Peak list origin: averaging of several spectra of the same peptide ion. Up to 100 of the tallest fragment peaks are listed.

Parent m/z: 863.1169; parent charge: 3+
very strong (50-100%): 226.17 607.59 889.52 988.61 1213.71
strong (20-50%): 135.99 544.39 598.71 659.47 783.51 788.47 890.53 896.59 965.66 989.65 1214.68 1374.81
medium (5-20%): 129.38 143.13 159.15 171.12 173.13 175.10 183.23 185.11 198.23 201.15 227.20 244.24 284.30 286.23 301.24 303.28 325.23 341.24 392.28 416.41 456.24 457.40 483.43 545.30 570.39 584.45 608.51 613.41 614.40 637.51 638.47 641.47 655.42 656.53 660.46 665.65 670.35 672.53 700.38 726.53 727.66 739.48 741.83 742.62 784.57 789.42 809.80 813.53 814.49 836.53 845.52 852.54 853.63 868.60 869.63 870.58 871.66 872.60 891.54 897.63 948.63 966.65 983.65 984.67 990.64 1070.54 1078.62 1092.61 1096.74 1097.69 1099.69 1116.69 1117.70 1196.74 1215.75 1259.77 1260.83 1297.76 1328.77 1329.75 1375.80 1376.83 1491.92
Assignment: GLLGDKAQISIYDPQVTEDQIQR
Reliability: confident
Mods: none; Molecular formula: C112H183N31O39; Calculated monoisotopic mass: 2586.3289 Da; Stretches of unproven order: G1-L2
Peaks accounted for: 135.99 is imm. Y; 171.12 is b2; 175.10 is y1; 284.30 is b3; 286.23 is y2-NH3; 303.28 is y2; 341.24 is b4; 392.28 is b8++; 416.41 is y3; 456.24 is b5; 544.39 is y4; 545.30 is y4 13C; 584.45 is b6; 607.59 is y10++; 637.51 is b7-H2O; 641.47 is y5-H2O; 655.42 is b7; 659.47 is y5; 660.46 is y5 13C; 727.66 is b14-H2O++; 783.51 is b8; 784.57 is b8 13C; 788.47 is y6; 789.42 is y6 13C; 868.60 is a9; 889.52 is y7; 890.53 is y7 13C; 896.59 is b9; 897.63 is b9 13C; 983.65 is b10; 988.61 is y8; 989.65 is y8 13C; 1096.74 is b11; 1097.69 is b11 13C; 1116.69 is y9; 1117.70 is y9 13C; 1213.71 is y10; 1214.68 is y10 13C; 1259.77 is b12; 1260.83 is b12 13C; 1328.77 is y11; 1329.75 is y11 13C; 1374.81 is b13; 1375.80 is b13 13C; 1491.92 is y12

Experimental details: Material from Zea mays was analysed. Fragmentation: HCD. MS2 resolution: low (0.5 m/z tolerance).